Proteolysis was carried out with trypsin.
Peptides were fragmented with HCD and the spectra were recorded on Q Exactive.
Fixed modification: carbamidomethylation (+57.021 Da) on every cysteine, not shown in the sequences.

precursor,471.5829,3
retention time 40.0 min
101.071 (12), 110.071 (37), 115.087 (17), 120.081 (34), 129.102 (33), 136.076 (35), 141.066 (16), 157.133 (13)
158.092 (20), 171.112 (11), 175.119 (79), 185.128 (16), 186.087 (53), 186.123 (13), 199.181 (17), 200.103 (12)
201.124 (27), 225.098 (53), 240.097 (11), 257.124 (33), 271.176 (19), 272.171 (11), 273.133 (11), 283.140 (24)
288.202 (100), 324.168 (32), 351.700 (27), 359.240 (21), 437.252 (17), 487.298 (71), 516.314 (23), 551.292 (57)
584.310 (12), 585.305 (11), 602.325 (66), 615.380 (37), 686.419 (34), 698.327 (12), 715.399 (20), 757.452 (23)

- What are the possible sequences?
  SHVINM[+15.9949]LDGAALR, almost certain

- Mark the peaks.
  175.119 y1+
288.202 y2+
359.240 y3+
487.298 y5+
602.325 y6+
225.098 b2+
324.168 b3+
437.252 b4+
551.292 b5+
698.327 b6+
158.092 y1-NH3+
271.176 y2-NH3+
584.310 y6-H2O+
585.305 y6-NH3+
157.133 internal AL-CO
185.128 internal AL
200.103 internal GAA
110.071 Imm-H

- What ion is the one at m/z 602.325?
  You are looking at y6+ at m/z 602.325, which corresponds to the last 6 residues (DGAALR), charge 1+.

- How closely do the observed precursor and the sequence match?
  The m/z calculates to 471.5820, so the error is +1.9 ppm.